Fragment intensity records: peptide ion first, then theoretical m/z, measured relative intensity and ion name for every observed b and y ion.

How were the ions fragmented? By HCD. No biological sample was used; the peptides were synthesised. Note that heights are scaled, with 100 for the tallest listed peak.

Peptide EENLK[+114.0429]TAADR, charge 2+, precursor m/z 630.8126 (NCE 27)
175.119	11	y1
259.092	10	b2
290.146	11	y2
361.183	20	y3
373.135	17	b3
388.206	5	y6(2+)
432.220	32	y4
444.749	14	y7(2+)
486.219	7	b4
501.770	34	y8(2+)
533.268	100	y5
566.291	6	y9(2+)
728.357	10	b5
775.406	68	y6
829.405	3	b6
888.490	18	y7
900.442	3	b7
971.479	1	b8
1002.533	21	y8
1086.506	2	b9

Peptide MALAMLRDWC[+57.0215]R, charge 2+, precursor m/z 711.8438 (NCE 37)
175.119	65	y1
203.085	100	b2
316.169	63	b3
335.150	8	y2
387.206	25	b4
396.682	2	y5(2+)
453.224	4	y6(2+)
518.247	6	b5
518.744	7	y7(2+)
521.229	90	y3
554.263	6	y8(2+)
610.805	7	y9(2+)
636.256	23	y4
646.324	8	y10(2+)
787.432	10	b7
792.357	2	y5
902.459	57	b8
1036.482	43	y7
1088.538	4	b9
1107.519	3	y8
1220.603	10	y9
1248.569	4	b10

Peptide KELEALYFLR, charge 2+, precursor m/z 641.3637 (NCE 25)
598.335	33	y4
782.456	67	y6
911.499	33	y7
1024.583	100	y8
1153.625	67	y9

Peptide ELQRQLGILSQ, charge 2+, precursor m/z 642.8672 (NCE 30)
147.076	99	y1
234.108	100	y2
243.134	3	b2
347.193	23	y3
413.233	10	b7(2+)
469.775	8	b8(2+)
517.298	8	y5
526.317	3	b9(2+)
527.294	6	b4
569.833	4	b10(2+)
630.382	8	y6
655.352	7	b5
768.436	19	b6
825.458	25	b7
914.542	4	y8
938.542	74	b8
1042.600	4	y9
1051.626	55	b9
1138.658	22	b10

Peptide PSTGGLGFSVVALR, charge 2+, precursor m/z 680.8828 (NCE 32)
175.119	18	y1
185.092	28	b2
286.140	5	b3
359.240	7	y3
458.309	4	y4
513.267	4	b6
557.377	5	y5
644.409	27	y6
791.477	14	y7
848.499	100	y8
961.583	23	y9
1018.604	24	y10
1075.626	47	y11
1176.674	54	y12
1263.706	36	y13